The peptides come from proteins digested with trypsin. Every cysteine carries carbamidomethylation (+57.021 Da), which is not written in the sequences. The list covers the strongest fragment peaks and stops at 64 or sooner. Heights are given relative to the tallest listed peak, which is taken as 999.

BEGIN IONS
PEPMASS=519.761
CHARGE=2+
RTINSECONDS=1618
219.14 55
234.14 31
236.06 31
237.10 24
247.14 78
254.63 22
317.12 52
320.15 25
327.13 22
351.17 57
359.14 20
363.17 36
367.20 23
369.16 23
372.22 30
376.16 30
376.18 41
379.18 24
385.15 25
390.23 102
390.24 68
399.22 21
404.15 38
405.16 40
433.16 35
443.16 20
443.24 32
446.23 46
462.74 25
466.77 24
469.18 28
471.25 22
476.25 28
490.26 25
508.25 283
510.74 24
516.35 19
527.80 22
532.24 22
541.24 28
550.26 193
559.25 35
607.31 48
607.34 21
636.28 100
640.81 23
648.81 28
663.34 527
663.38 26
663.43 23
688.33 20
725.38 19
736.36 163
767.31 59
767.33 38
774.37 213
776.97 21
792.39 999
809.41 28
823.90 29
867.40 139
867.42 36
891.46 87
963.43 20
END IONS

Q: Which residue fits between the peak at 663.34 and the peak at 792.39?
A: They sit 129.05 apart, and that matches glutamate (E) (residue mass 129.04).

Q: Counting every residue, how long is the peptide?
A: 9 residues long.

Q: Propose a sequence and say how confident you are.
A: {"FVELCGVSK": "confident, 99%"}

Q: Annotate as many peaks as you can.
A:
  234.14 y2
  247.14 b2
  372.22 y4-H2O
  376.18 b3
  390.23 y4
  404.15 int CGVS
  446.23 y8 2+
  471.25 b4-H2O
  532.24 y5-H2O
  550.26 y5
  663.34 y6
  774.37 y7-H2O
  792.39 y7
  891.46 y8

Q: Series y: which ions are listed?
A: y2, y4, y5, y6, y7 and y8.

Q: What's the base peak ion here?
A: The ion y7 accounts for m/z 792.39: the last 7 residues (ELCGVSK), charge 1+.

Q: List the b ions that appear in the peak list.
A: b2 and b3.